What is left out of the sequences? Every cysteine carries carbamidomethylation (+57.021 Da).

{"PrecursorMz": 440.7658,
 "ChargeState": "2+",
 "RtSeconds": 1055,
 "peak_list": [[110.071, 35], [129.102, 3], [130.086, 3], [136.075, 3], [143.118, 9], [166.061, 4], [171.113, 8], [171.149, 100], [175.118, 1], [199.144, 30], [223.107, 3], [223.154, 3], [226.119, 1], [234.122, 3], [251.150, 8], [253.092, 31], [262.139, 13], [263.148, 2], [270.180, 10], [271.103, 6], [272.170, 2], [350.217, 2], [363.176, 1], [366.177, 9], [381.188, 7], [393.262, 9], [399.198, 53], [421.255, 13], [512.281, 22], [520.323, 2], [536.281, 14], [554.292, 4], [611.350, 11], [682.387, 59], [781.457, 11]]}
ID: VVAVLHDK 99%
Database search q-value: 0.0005
Observed mass: 879.517 Da
Interpreted peaks:
imm. H	110.071
y1-H2O	129.102
y1-NH3	130.086
int. VA-CO	143.118
int. VA	171.113
a2	171.149
b2	199.144
int. LH-CO	223.154
int. LH	251.150
int. HD	253.092
y2	262.139
b3	270.180
int. VLH	350.217
int. LHD	366.177
y3-H2O	381.188
y3	399.198
int. AVLH	421.255
y4	512.281
y5	611.350
y6	682.387
y7	781.457

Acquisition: Protein digestion was performed with trypsin. Run on Q Exactive.